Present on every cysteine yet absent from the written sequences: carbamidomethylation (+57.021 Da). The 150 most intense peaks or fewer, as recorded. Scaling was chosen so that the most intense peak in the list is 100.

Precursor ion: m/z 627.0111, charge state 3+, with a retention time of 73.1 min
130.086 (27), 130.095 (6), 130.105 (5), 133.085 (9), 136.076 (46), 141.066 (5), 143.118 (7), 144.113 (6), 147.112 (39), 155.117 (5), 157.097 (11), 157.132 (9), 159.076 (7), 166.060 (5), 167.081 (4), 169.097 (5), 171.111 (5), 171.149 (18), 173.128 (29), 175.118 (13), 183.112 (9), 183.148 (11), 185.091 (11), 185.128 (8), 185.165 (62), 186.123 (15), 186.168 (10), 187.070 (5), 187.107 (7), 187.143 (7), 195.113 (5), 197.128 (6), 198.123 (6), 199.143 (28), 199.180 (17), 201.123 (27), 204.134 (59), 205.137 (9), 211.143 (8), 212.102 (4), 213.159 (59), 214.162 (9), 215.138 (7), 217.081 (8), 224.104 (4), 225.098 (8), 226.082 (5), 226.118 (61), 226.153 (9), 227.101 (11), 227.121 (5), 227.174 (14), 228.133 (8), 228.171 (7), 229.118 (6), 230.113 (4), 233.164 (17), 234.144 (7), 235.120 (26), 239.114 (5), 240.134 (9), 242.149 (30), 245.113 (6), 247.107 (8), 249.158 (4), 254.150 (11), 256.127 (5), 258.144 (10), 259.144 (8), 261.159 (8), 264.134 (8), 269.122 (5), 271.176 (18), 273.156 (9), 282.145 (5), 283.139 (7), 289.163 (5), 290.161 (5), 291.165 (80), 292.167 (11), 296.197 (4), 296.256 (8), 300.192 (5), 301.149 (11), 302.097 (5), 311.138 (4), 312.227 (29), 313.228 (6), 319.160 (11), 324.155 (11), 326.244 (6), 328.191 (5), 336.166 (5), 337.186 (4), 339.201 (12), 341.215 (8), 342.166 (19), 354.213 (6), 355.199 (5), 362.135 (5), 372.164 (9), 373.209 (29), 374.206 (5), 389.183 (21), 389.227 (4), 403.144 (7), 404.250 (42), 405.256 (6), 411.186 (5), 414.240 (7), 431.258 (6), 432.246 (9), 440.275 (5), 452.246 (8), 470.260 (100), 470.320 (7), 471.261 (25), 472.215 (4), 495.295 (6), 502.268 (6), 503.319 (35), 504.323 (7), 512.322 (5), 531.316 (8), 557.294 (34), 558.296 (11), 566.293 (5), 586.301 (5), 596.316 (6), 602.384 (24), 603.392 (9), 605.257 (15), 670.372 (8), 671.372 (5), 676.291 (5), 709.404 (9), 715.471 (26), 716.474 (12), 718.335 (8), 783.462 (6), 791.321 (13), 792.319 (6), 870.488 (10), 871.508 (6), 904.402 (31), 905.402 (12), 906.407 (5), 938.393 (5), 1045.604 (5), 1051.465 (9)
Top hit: LPQYTDADFILVVLSGK
Match confidence: almost certain, 99%
Chemical formula: C88H139N19O26
Precursor mass error: -1.3 ppm
Bond coverage: 13 of 16
Measured neutral mass: 1878.011 Da
Stretches of unproven order: L1-P2, T5-D6, A7-D8
Assignments:
- y1-NH3, 130.086
- Imm-Y, 136.076
- y1, 147.112
- a2, 183.148
- y2-H2O, 186.123
- y2-NH3, 187.107
- y2, 204.134
- y2 M+1, 205.137
- b2, 211.143
- internal LSG-H2O, 240.134
- internal LSG, 258.144
- y3-H2O, 273.156
- y3, 291.165
- y3 M+1, 292.167
- internal VLS, 300.192
- internal DAD, 302.097
- internal LVV, 312.227
- internal LVV M+1, 313.228
- internal ILV, 326.244
- b3, 339.201
- internal PQY, 389.183
- internal TDAD, 403.144
- y4, 404.250
- y4 M+1, 405.256
- b4, 502.268
- y5, 503.319
- y5 M+1, 504.323
- y6, 602.384
- y6 M+1, 603.392
- internal PQYTD, 605.257
- internal PQYTDA, 676.291
- y7, 715.471
- y7 M+1, 716.474
- b6, 718.335
- b8, 904.402
- b8 M+1, 905.402
- b8 M+2, 906.407
- b9, 1051.465

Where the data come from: Protein digestion was performed with trypsin. Fragmentation by HCD.